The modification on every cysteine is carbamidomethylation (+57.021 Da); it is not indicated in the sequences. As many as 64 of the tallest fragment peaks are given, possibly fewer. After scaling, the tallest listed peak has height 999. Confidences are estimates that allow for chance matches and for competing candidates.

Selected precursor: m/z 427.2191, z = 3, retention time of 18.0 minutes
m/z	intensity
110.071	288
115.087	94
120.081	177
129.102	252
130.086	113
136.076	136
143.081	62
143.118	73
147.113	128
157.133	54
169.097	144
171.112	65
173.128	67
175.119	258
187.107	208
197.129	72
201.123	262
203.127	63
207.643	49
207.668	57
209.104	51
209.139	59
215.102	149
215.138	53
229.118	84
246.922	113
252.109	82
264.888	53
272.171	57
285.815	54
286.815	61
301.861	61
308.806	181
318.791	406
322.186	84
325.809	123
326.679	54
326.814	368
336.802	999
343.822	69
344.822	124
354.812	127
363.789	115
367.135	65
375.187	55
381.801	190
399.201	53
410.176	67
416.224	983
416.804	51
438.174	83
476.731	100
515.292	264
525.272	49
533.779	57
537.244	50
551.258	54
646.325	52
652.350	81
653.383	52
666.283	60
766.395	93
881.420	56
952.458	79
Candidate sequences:
1) VDIADNHVPSGR [99%]
Molecular formula: C53H86N18O19; Precursor error: +3.0 ppm; Intensity explained: 33%; Bonds covered: 8 of 11; Observed mass: 1278.635 Da; Stretches of unproven order: V1-D2, P9-G11
Peak annotations:
110.071	288	Imm-H
115.087	94	?
120.081	177	?
129.102	252	?
130.086	113	?
136.076	136	?
143.081	62	?
143.118	73	?
147.113	128	?
157.133	54	?
169.097	144	?
171.112	65	?
173.128	67	?
175.119	258	y1+
187.107	208	a2+
197.129	72	?
201.123	262	?
203.127	63	?
207.643	49	?
207.668	57	?
209.104	51	?
209.139	59	?
215.102	149	b2+
215.138	53	?
229.118	84	?
246.922	113	?
252.109	82	?
264.888	53	?
272.171	57	?
285.815	54	?
286.815	61	?
301.861	61	?
308.806	181	?
318.791	406	?
322.186	84	?
325.809	123	?
326.679	54	y6++
326.814	368	?
336.802	999	?
343.822	69	?
344.822	124	?
354.812	127	?
363.789	115	?
367.135	65	int DNH
375.187	55	y7-NH3++
381.801	190	?
399.201	53	y4-NH3+
410.176	67	?
416.224	983	y4+
416.804	51	?
438.174	83	int ADNH
476.731	100	y9++
515.292	264	y5+
525.272	49	?
533.779	57	?
537.244	50	?
551.258	54	?
646.325	52	?
652.350	81	y6+
653.383	52	?
666.283	60	?
766.395	93	y7+
881.420	56	y8+
952.458	79	y9+

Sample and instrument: Proteins were digested with trypsin. MS2 spectra: HCD, acquired on Q Exactive.